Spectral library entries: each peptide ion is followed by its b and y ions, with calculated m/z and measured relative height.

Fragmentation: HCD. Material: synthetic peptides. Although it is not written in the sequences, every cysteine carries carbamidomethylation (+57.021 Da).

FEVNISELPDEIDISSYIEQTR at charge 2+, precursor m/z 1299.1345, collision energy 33
```
175.119   1000 = y1
276.167   164 = y2
277.118   876 = b2
376.187   272 = b3
490.230   291 = b4
603.314   197 = b5
1096.563   491 = y9
1211.590   195 = y10
1273.595   310 = b11
1665.797   570 = y14
```

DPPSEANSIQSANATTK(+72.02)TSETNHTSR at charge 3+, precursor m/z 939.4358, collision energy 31
```
175.119   162 = y1
213.087   1000 = b2
250.632   23 = y4^2
262.151   188 = y2
310.140   263 = b3
363.199   311 = y3
397.172   212 = b4
466.215   206 = y8^2
500.258   226 = y4
516.739   31 = y9^2
526.214   162 = b5
597.251   265 = b6
614.300   165 = y5
616.797   126 = y10^2
667.321   122 = y11^2
711.294   37 = b7
715.348   422 = y6
717.845   179 = y12^2
753.363   81 = y13^2
798.326   140 = b8
810.385   92 = y14^2
844.391   125 = y7
845.903   81 = y15^2
889.419   205 = y16^2
911.411   197 = b9
931.423   508 = y8
953.448   25 = y17^2
1009.991   112 = y18^2
1032.470   591 = y9
1039.469   66 = b10
1053.506   70 = y19^2
1102.004   59 = b21^2
1110.528   65 = y20^2
1126.501   25 = b11
1146.047   267 = y21^2
1197.538   66 = b12
1210.568   19 = y22^2
1232.587   258 = y10
1254.084   148 = y23^2
1302.610   302 = y24^2
1333.634   379 = y11
1434.682   238 = y12
1505.719   94 = y13
1584.714   11 = b16
1619.762   91 = y14
1690.799   62 = y15
1777.831   64 = y16
1905.890   34 = y17
1972.909   17 = b19
```

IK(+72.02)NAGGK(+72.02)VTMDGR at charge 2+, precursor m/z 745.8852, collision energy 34
```
175.119   98 = y1
232.140   345 = y2
314.207   261 = b2
347.167   92 = y3
428.250   155 = b3
478.208   59 = y4
499.287   50 = b4
579.255   198 = y5
678.324   166 = y6
689.343   29 = y12^2
878.440   79 = y7
935.461   169 = y8
992.483   529 = y9
1063.520   381 = y10
1177.563   1000 = y11
1377.679   31 = y12
```

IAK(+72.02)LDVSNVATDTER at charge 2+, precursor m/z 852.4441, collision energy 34
```
175.119   247 = y1
185.128   76 = b2
304.162   24 = y2
385.245   899 = b3
400.232   15 = b7^2
405.209   278 = y3
498.329   40 = b4
520.236   69 = y4
613.356   62 = b5
621.284   133 = y5
692.321   395 = y6
712.424   16 = b6
791.389   143 = y7
905.432   224 = y8
992.464   831 = y9
1012.567   20 = b9
1091.533   469 = y10
1206.560   1000 = y11
1319.644   708 = y12
1519.760   71 = y13
1590.797   26 = y14
```

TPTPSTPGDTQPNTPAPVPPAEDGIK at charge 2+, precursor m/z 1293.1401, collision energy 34
```
147.113   46 = y1
199.108   85 = b2
300.155   43 = b3
317.218   91 = y3
432.245   46 = y4
585.288   41 = b6
729.378   125 = y7
826.430   1000 = y8
854.389   71 = b9
1022.552   107 = y10
1083.495   47 = b11
1190.642   168 = y12
1502.785   112 = y15
```

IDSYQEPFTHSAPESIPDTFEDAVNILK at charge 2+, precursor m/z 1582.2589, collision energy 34
```
260.197   861 = y2
487.324   750 = y4
736.315   1000 = b6
1361.695   764 = y12
```

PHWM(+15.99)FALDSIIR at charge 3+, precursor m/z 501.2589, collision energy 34
```
175.119   571 = y1
235.119   1000 = b2
288.203   30 = y2
401.287   34 = y3
488.319   159 = y4
603.346   99 = y5
664.329   60 = b11^2
716.430   23 = y6
787.467   64 = y7
```